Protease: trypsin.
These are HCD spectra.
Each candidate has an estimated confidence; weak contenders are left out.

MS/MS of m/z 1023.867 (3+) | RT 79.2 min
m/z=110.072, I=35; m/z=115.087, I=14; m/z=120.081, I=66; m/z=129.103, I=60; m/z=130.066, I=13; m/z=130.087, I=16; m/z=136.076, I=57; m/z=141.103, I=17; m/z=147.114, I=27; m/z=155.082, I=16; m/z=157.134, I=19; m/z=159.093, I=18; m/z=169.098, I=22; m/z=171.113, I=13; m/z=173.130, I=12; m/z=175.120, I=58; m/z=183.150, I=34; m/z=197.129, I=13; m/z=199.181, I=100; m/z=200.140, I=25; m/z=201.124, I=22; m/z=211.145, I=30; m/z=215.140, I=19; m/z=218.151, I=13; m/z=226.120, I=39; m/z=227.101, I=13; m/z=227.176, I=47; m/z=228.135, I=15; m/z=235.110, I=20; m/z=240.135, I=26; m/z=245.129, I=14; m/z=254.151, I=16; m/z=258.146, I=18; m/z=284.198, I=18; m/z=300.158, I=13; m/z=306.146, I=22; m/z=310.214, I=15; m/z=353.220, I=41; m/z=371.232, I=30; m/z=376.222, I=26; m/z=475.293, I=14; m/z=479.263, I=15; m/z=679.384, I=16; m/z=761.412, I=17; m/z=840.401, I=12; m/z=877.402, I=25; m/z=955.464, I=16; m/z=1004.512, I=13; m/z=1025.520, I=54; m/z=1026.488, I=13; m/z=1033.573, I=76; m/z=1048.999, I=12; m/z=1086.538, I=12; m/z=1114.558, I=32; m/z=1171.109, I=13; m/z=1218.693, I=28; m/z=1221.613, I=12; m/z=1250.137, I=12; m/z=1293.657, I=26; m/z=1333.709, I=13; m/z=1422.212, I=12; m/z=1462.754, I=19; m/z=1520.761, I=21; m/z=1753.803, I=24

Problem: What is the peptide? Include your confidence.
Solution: IIGSLSGTLGYVMSEVEDGKPFSQVVSAAK
Confidence: very strong
Other possibilities: none found

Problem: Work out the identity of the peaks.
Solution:
147.114 y1
218.151 y2
376.222 y4
475.293 y5
1033.573 y10
1218.693 y12
1333.709 y13
1462.754 y14
1004.512 y19(2+)
1114.558 y21(2+)
1171.109 y22(2+)
1221.613 y23(2+)
1250.137 y24(2+)
1293.657 y25(2+)
1422.212 y28(2+)
227.176 b2
284.198 b3
371.232 b4
129.103 y1-18
130.087 y1-17
200.140 y2-18
201.124 y2-17
353.220 b4-18
199.181 a2
171.113 int. IG
197.129 int. TL-18
215.140 int. TL
228.135 int. QV
235.110 int. FS
240.135 int. IGS-18
245.129 int. PF
258.146 int. IGS
120.081 Imm-F
136.076 Imm-Y

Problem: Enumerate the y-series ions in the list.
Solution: y1, y2, y4, y5, y10, y12, y13, y14, y19, y21, y22, y23, y24, y25 and y28.